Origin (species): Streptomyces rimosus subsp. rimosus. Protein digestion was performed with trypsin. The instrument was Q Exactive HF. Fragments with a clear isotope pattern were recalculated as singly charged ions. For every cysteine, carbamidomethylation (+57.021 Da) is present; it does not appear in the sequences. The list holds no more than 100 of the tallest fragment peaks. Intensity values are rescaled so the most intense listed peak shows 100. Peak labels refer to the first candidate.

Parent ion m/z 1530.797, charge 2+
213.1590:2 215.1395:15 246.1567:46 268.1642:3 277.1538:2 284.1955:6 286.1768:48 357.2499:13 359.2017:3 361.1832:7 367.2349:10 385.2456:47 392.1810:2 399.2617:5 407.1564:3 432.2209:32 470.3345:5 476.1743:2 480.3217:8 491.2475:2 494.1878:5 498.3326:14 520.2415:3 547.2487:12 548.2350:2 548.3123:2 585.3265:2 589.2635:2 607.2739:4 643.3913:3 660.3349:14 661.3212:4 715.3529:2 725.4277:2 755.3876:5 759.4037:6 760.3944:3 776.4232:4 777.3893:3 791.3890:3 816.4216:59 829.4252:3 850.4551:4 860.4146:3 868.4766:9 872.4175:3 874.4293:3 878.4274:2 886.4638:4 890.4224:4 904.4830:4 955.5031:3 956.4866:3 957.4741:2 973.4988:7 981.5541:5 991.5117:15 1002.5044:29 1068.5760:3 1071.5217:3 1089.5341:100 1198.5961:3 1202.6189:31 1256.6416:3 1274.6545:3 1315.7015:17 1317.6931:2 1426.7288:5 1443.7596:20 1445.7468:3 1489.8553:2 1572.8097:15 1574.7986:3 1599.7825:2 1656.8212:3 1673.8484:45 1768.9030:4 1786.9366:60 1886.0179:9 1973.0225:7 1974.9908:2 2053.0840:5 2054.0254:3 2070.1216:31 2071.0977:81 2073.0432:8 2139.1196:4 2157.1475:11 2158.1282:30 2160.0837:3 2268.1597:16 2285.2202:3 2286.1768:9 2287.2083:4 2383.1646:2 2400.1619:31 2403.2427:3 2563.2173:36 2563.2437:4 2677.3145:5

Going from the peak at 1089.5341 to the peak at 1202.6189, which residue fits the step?
A residue mass of 113.0841, that of leucine or isoleucine (L/I), matches the observed gap of 113.0848.

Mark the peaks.
y10 1089.5341 | y16 1786.9366 | y8 816.4216 | b3 286.1768 | b4 385.2456 | y2 246.1567 | y15 1673.8484 | y4 432.2209 | y19 2070.1216 | y11 1202.6189 | y9 1002.5044 | y13 1443.7596 | y12 1315.7015 | y21-NH3 2268.1597 | y14 1572.8097 | b9 991.5117 | b2 215.1395 | y6 660.3349 | b5 498.3326 | a4 357.2499 | y5 547.2487 | y20 2157.1475 | b4-H2O 367.2349 | y17 1886.0179 | b5-H2O 480.3217 | b9-H2O 973.4988 | y3 361.1832 | y18 1973.0225 | y7 759.4037 | LAV internal 284.1955 | y13-NH3 1426.7288 | YDQS internal 494.1878 | a5 470.3345 | y19-NH3 2053.0840 | y16-H2O 1768.9030 | b8 904.4830 | y20-H2O 2139.1196 | b7 776.4232 | b8-H2O 886.4638 | y23 2563.2437 | b12-H2O 1256.6416 | IYDQ internal 520.2415 | b6-H2O 643.3913 | b12 1274.6545 | YDQ internal 407.1564 | b10-NH3 1071.5217 | y15-NH3 1656.8212 | b3-H2O 268.1642 | IYD internal 392.1810 | IY internal 277.1538 | y22-NH3 2383.1646 | VIYD internal 491.2475 | VI internal 213.1590

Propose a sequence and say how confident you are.
TLAVIYDQSPSVLTEQLISWGVLDADAR (very high, 99%)

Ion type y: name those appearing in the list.
y2, y3, y4, y5, y6, y7, y8, y9, y10, y11, y12, y13, y14, y15, y16, y17, y18, y19, y20 and y23.